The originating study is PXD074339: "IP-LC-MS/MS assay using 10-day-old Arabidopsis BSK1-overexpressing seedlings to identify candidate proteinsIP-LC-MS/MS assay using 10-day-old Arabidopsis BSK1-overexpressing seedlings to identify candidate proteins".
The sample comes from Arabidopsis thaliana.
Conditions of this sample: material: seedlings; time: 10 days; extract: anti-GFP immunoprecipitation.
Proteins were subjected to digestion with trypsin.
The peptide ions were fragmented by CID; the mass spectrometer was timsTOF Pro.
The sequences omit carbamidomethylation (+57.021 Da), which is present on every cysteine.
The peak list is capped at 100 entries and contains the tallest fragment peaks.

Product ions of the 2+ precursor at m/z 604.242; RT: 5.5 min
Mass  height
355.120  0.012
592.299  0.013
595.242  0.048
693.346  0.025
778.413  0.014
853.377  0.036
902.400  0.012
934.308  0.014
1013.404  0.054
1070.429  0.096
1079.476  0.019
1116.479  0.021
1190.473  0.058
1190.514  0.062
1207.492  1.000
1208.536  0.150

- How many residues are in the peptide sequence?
  10 residues in total.

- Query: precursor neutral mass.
  By the relation M = (m/z − 1.00728) × 2, M is 1206.469 Da.

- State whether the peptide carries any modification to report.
  No, none.

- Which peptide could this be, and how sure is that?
  HGCCTSCAVR - 99%

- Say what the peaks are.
  b_3 355.120
y_5 592.299
p-H2O^2+ 595.242
y_6 693.346
y_7 853.377
b_8 934.308
y_8 1013.404
y_9 1070.429
p 1207.492

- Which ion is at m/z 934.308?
  The peak at m/z 934.308 is assigned to b_8, which represents the first 8 residues (HGCCTSCA), charge 1+.

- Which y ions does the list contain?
  y5, y6, y7, y8 and y9.